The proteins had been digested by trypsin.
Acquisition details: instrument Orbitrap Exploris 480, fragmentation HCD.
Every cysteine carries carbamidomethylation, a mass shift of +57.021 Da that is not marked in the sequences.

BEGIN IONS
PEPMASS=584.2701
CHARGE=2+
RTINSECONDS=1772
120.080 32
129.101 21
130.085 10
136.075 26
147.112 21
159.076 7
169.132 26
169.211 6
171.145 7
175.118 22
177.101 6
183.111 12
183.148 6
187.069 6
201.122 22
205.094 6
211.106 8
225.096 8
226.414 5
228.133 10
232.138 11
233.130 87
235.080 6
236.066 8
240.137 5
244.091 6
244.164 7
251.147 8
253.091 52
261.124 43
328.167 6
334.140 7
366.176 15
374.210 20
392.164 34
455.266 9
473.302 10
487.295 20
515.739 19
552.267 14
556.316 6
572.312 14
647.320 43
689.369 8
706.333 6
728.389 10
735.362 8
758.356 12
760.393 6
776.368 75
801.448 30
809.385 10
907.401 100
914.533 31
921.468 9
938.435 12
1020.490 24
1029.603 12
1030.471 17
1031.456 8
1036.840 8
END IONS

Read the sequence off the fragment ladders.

The uncharged mass of the precursor at m/z 584.2701 (2+) is 1166.526 Da.

Here is the y series, read from the C-terminus and starting from water plus a proton (19.018):
y1 175.118: +156.100 = R
y2 232.138: +57.020 = G
y4 374.210: +142.072 = maybe A + A
y5 487.295: +113.085 = L/I
y6 647.320: +160.025 = C(+57.02)
y7 776.368: +129.048 = E
y8 907.401: +131.033 = M
y9 1020.490: +113.089 = L/I
Step from the final y ion to the whole peptide (MH+): 147.04 = M(+15.99)

Stepping through the b ions from the N-terminus, beginning from a proton (1.007):
b2 261.124: +260.117 = perhaps L/I + M(+15.99), or P + Y (order unknown)
b3 392.164: +131.040 = M

Sequence with mass gaps: M(ox)LMECL<142.072>GR. Each L may be isoleucine.

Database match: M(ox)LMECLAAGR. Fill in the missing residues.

AA weighs 142.074, for the gap of 142.072.
Calculated mass 1166.525 Da; observed 1166.526 Da.

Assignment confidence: confident
Fragment annotation: 175.118 y1, 232.138 y2, 374.210 y4, 487.295 y5, 647.320 y6, 776.368 y7, 907.401 y8, 1020.490 y9, 261.124 b2, 392.164 b3, 758.356 y7-H2O, 328.167 b3-CH4SO, 233.130 a2, 552.267 prec-CH4SO++